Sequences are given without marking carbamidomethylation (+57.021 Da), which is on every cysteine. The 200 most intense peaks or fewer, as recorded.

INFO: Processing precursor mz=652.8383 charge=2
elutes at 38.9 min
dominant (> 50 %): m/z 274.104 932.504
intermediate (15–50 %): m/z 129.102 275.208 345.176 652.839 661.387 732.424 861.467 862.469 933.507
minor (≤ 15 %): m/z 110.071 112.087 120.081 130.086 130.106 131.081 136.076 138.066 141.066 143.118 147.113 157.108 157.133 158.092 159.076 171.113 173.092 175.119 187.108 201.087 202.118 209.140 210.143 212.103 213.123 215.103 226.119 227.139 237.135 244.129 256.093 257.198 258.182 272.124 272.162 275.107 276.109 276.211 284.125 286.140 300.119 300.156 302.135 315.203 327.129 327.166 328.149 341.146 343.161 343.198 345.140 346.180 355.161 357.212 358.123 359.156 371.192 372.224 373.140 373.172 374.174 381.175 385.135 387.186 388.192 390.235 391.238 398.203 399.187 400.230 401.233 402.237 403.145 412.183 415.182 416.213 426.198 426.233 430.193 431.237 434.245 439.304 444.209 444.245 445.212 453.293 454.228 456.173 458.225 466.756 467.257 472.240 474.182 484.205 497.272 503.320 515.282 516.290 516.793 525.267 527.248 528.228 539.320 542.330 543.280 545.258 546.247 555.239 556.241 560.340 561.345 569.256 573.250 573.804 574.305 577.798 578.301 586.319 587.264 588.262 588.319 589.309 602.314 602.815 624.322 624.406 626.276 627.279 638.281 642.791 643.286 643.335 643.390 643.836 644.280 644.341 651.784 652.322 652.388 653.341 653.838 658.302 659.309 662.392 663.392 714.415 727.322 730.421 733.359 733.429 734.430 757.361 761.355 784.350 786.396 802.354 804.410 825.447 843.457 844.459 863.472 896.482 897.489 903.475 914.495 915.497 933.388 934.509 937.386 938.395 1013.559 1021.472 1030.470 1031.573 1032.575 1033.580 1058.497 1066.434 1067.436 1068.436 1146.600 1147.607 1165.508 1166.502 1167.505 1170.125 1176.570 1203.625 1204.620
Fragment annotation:
y1 +K	147.113
y2 +K	275.208
y3 +D	390.235
y4 +I	503.320
y5 +G	560.340
y6 +T	661.387
y7 +A	732.424
y8 +E	861.467
y8++	431.237
y9 +A	932.504
y9++	466.756
y10 +V	1031.573
y10++	516.290
y11 +D	1146.600
y11++	573.804
y12 +G	1203.625
y12++	602.314
b2 +TG	159.076
b3 +D	274.104
b4 +V	373.172
b5 +A	444.209
b6 +E	573.250
b9 +ATG	802.354
b11 +ID	1030.470
y1-H2O	129.102
y1-NH3	130.086
y2-H2O	257.198
y2-NH3	258.182
y3-H2O	372.224
y5-H2O	542.330
y7-H2O	714.415
y8-H2O	843.457
y9-H2O	914.495
y10-H2O	1013.559
b2-H2O	141.066
b3-H2O	256.093
b4-H2O	355.161
b5-H2O	426.198
b6-H2O	555.239
b7-H2O	626.276
b8-H2O	727.322
b9-H2O	784.350
a2	131.081
a4	345.176
a5	416.213
a6	545.258
p-H2O++	643.836
p++	652.839
internal VA-CO	143.118
internal VA	171.113
internal AT	173.092
internal DV-CO	187.108
internal AE	201.087
internal DV	215.103
internal DK	244.129
internal GDV	272.124
internal TGI	272.162
internal EAT-H2O	284.125
internal DVA	286.140
internal VAE	300.156
internal EAT	302.135
internal GDVA	343.161
internal ATGI	343.198
internal IDK	357.212
internal EATG	359.156
internal VAEA	371.192
internal TGID	387.186
internal DVAE	415.182
y1-H2O 13C	130.106
b3 13C	275.107
b3 13C2	276.109
y2 13C	276.211
a4 13C	346.180
b4 13C	374.174
internal TGID 13C	388.192
y3 13C	391.238
b5 13C	445.212
y9++ 13C	467.257
y10++ 13C	516.793
b6-H2O 13C	556.241
y5 13C	561.345
y11++ 13C	574.305
y12++ 13C	602.815
b7-H2O 13C	627.279
p-H2O++ 13C	644.341
p++ 13C	653.341
p++ 13C2	653.838
y6 13C	662.392
y6 13C2	663.392
y7 13C	733.429
y7 13C2	734.430
y8-H2O 13C	844.459
y8 13C	862.469
y8 13C2	863.472
y9-H2O 13C	915.497
y9 13C	933.507
y9 13C2	934.509
y10 13C	1032.575
y10 13C2	1033.580
y11 13C	1147.607
y12 13C	1204.620
Interpretation: TGDVAEATGIDKK
Confidence: 99%
Modified residues: none
Molecular formula: C54H93N15O22
Calculated mass: 1303.6620 Da
Precursor mass error: +0.1 ppm
Share of listed intensity explained: 78%
Bonds covered: 12 of 12
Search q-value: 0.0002
Observed mass: 1303.662 Da

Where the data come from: Protease used: trypsin. Run on Orbitrap Exploris 480, fragmented with HCD.